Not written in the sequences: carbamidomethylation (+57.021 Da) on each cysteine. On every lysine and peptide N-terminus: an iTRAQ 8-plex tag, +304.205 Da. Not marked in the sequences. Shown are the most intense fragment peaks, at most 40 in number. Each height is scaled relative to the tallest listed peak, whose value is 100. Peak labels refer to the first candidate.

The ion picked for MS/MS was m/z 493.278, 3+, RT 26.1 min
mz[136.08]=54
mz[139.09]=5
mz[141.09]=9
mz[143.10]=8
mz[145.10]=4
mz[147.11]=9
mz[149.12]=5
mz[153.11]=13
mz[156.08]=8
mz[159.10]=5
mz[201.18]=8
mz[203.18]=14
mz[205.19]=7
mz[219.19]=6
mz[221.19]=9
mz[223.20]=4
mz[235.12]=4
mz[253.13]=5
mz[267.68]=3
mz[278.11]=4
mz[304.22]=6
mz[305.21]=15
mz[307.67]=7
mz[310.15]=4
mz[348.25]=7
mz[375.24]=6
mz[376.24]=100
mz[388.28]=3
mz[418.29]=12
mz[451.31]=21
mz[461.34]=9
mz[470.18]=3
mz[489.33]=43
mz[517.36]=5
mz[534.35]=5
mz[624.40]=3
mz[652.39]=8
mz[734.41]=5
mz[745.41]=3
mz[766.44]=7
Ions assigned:
451.31 y1 +K
376.24 b1 +A
489.33 b2 +I
652.39 b3 +Y
766.44 b4 +N
534.35 y2-CH4SO
348.25 a1
461.34 a2
624.40 a3
136.08 immonium Y
305.21 intact tag
Interpretation: AIYNNM[+15.9949]K (prob. 98%)
Mods: oxidation on M6; Formula: C51[13C]14H108N16[15N]2O18S; Monoisotopic mass: 1476.8220 Da; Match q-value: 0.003; Measured neutral mass: 1476.812 Da

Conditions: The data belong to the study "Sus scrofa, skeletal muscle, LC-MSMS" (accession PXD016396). Sample organism: Sus scrofa domesticus. Sample details: run type: fraction series; strain: Duroc x Landrace x Large White crossbred; material: longissimus dorsi skeletal muscle; multiplexed diets: control (1.31% lysine), lysine deficiency (0.83% lysine), lysine rescue, pooled reference; fraction: 14. The peptides come from proteins digested with trypsin. How were the spectra acquired? On Orbitrap Fusion, using HCD.